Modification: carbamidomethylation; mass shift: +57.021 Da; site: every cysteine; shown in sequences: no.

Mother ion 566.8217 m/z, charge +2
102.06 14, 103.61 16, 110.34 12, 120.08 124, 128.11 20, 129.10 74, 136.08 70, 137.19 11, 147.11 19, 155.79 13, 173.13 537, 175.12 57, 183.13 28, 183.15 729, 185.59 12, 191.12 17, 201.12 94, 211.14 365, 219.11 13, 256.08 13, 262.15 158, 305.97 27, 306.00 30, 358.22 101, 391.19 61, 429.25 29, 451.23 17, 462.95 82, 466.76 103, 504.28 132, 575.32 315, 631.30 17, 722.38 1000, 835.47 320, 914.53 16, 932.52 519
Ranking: {"SIPLFALESR": "firm"}
Modifications: none
Elemental formula: C52H85N13O15
Calculated monoisotopic mass: 1131.6288 Da
Precursor mass error: +0.0 ppm
From protein: Radical SAM-superfamily protein (CD630_11580, Q18B18)
Residues: 89-98
Species: Clostridioides difficile
Precursor neutral mass: 1131.629 Da
Order not fixed by the main ion series: S1-I2
Peak assignments: {"175.12": "y1", "262.15": "y2", "391.19": "y3", "504.28": "y4", "575.32": "y5", "722.38": "y6", "835.47": "y7", "932.52": "y8", "466.76": "y8^2+", "201.12": "b2", "173.13": "a2", "183.15": "IP-CO internal", "191.12": "FA-CO internal", "211.14": "IP internal", "219.11": "FA internal", "358.22": "PLF internal", "429.25": "PLFA internal", "102.06": "immonium E", "120.08": "immonium F"}

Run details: This one is from Clostridioides difficile 630. The sample: strain: 630; material: spores; extract: total spore proteins, urea 8 M. Protein cleavage by trypsin. The peptide ions were fragmented by HCD; the mass spectrometer was Q Exactive HF.